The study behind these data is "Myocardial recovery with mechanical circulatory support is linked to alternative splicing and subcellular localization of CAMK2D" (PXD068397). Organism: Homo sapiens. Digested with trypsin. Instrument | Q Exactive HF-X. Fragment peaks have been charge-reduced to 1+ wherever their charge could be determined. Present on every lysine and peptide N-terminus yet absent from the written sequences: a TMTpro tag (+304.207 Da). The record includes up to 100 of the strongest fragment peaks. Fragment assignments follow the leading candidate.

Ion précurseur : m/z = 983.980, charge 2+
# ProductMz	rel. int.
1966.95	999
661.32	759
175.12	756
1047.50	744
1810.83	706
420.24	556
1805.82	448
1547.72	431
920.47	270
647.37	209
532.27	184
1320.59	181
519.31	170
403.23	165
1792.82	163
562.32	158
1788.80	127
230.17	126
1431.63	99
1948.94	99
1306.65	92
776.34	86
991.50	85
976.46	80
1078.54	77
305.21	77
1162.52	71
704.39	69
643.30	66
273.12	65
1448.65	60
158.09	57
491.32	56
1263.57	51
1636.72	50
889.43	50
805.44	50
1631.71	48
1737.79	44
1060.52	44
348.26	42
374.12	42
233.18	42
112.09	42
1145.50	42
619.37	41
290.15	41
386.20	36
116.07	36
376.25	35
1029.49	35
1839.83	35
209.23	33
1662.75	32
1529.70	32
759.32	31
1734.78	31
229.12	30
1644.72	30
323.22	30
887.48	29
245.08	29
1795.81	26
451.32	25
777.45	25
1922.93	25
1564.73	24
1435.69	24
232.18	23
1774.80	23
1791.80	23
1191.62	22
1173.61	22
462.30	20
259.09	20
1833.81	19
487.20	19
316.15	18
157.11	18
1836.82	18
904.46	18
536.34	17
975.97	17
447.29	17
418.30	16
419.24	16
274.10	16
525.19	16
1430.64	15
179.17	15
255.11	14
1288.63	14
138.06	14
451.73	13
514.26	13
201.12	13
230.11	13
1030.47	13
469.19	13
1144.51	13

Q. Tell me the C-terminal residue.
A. Arginine, written R.

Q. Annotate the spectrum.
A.
* 175.12 = y1
* 290.15 = y2
* 403.23 = y3
* 532.27 = y4
* 661.32 = y5
* 776.34 = y6
* 889.43 = y7
* 976.46 = y8
* 1047.50 = y9
* 1162.52 = y10
* 1263.57 = y11
* 1320.59 = y12
* 1448.65 = y13
* 1547.72 = y14
* 420.24 = b1
* 519.31 = b2
* 647.37 = b3
* 704.39 = b4
* 805.44 = b5
* 920.47 = b6
* 991.50 = b7
* 1078.54 = b8
* 1191.62 = b9
* 1306.65 = b10
* 1435.69 = b11
* 1564.73 = b12
* 157.11 = y1-H2O
* 158.09 = y1-NH3
* 273.12 = y2-NH3
* 386.20 = y3-NH3
* 514.26 = y4-H2O
* 643.30 = y5-H2O
* 759.32 = y6-NH3
* 1029.49 = y9-H2O
* 1030.47 = y9-NH3
* 1144.51 = y10-H2O
* 1145.50 = y10-NH3
* 1430.64 = y13-H2O
* 1431.63 = y13-NH3
* 1529.70 = y14-H2O
* 1060.52 = b8-H2O
* 1173.61 = b9-H2O
* 1288.63 = b10-H2O
* 491.32 = a2
* 619.37 = a3
* 777.45 = a5
* 1966.95 = p
* 201.12 = internal SL
* 229.12 = internal LD
* 245.08 = internal DE
* 259.09 = internal EE
* 274.10 = internal GTD
* 316.15 = internal SLD
* 374.12 = internal DEE
* 487.20 = internal LDEE
* 112.09 = immonium R-NH3
* 305.21 = intact tag

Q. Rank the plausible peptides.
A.
  DVQGTDASLDEELDR	99%

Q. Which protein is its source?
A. Stomatin-like protein 2, mitochondrial (STOML2, Q9UJZ1), residues 338 to 352.

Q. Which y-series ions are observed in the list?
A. y1, y2, y3, y4, y5, y6, y7, y8, y9, y10, y11, y12, y13 and y14.